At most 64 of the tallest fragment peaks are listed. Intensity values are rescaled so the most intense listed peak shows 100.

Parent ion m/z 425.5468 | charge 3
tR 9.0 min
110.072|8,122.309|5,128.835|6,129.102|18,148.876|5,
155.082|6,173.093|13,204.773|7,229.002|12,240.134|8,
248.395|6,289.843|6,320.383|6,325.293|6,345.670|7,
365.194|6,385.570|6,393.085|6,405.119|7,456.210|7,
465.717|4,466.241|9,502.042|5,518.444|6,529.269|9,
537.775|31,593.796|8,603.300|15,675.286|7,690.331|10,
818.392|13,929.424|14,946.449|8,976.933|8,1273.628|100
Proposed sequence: AEKQQSHQRY
Probability correct: 0.99
Modified residues: none | Chemical formula: C53H83N19O18 | Mass error: +1.7 ppm | Intensity explained: 32% | Protein: Interferon-induced protein with tetratricopeptide repeats 3 (IFIT3, O14879) | Taxon: Homo sapiens | Observed mass: 1273.619 Da | Order taken from the database: A1-E2, Q8-Y10
Ion assignments: 110.072 is imm. H, 173.093 is a2, 345.670 is y5++, 466.241 is y3, 537.775 is y8++, 603.300 is y4, 690.331 is y5, 818.392 is y6, 929.424 is y7-NH3, 946.449 is y7

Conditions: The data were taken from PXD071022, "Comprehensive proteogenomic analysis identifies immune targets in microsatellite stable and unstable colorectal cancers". The sample was prepared from Homo sapiens. Sample conditions: material: primary tumor tissue (large intestine); clinical group: colorectal adenocarcinoma; extract: HLA class I peptides (W6/32 immunoprecipitation). Digestion protocol: none (no protease). Mass spectrometer: Orbitrap Ascend.